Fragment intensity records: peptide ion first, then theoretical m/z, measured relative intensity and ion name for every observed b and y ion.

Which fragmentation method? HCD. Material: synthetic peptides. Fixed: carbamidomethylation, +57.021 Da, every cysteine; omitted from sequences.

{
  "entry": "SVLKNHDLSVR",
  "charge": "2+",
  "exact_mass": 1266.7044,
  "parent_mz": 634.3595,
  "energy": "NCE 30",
  "mass": [175.119, 187.108, 300.192, 361.219, 420.720, 474.303, 484.767, 541.309, 542.330, 589.330, 590.844, 726.389, 794.416, 840.432, 968.527, 1081.611],
  "rel": [23, 50, 8, 4, 12, 35, 42, 88, 15, 23, 8, 46, 15, 100, 42, 15],
  "label": ["y1", "b2", "b3", "y3", "y7^2+", "y4", "y8^2+", "y9^2+", "b5", "y5", "y10^2+", "y6", "b7", "y7", "y8", "y9"]
}

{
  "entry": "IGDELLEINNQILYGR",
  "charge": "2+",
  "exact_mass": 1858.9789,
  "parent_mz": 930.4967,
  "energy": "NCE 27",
  "mass": [171.113, 175.119, 232.140, 286.140, 395.204, 415.182, 508.288, 528.266, 621.372, 641.350, 666.867, 723.409, 749.430, 770.393, 863.473, 883.477, 977.516, 997.520, 1090.600, 1111.563, 1219.643, 1239.622, 1332.727, 1352.706, 1445.811, 1465.790, 1574.854, 1746.902],
  "rel": [2, 7, 69, 23, 66, 79, 67, 71, 22, 26, 2, 2, 14, 36, 27, 14, 100, 3, 76, 3, 97, 7, 60, 6, 13, 3, 1, 1],
  "label": ["b2", "y1", "y2", "b3", "y3", "b4", "y4", "b5", "y5", "b6", "y11^2+", "y12^2+", "y6", "b7", "y7", "b8", "y8", "b9", "y9", "b10", "y10", "b11", "y11", "b12", "y12", "b13", "y13", "y15"]
}

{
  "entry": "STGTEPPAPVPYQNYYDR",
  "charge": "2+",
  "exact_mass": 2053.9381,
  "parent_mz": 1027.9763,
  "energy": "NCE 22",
  "mass": [175.119, 347.156, 453.209, 476.199, 573.251, 730.315, 741.341, 790.381, 854.902, 933.936, 937.463, 1118.490, 1314.611, 1482.701, 1579.754],
  "rel": [2, 1, 1, 7, 2, 1, 11, 100, 2, 2, 11, 17, 10, 3, 8],
  "label": ["y1", "b4", "y3", "b5", "b6", "y5", "b8", "y13^2+", "y14^2+", "y16^2+", "b10", "y8", "y10", "y12", "y13"]
}

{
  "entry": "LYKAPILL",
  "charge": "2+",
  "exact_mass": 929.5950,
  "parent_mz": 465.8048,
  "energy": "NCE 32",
  "mass": [132.102, 245.186, 277.155, 287.173, 343.715, 405.250, 455.323, 476.287, 526.360, 573.340, 654.455, 686.424, 799.508, 817.518],
  "rel": [100, 62, 8, 18, 6, 9, 25, 47, 8, 35, 27, 73, 21, 18],
  "label": ["y1", "y2", "b2", "b5^2+", "b6^2+", "b3", "y4", "b4", "y5", "b5", "y6", "b6", "b7", "y7"]
}

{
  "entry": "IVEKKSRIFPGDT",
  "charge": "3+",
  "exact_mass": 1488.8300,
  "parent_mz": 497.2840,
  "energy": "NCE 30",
  "mass": [120.066, 213.160, 235.092, 342.202, 389.167, 421.266, 477.808, 536.235, 551.343, 574.825, 599.869, 628.380, 639.346, 685.424, 685.893, 688.880, 841.525, 892.452, 954.609, 1020.547, 1101.678],
  "rel": [62, 20, 13, 4, 13, 4, 3, 1, 35, 3, 8, 41, 9, 1, 100, 11, 1, 1, 2, 2, 3],
  "label": ["y1", "b2", "y2", "b3", "y4", "b7^2+", "b8^2+", "y5", "b9^2+", "y10^2+", "b10^2+", "b11^2+", "y11^2+", "b6", "b12^2+", "y12^2+", "b7", "y8", "b8", "y9", "b9"]
}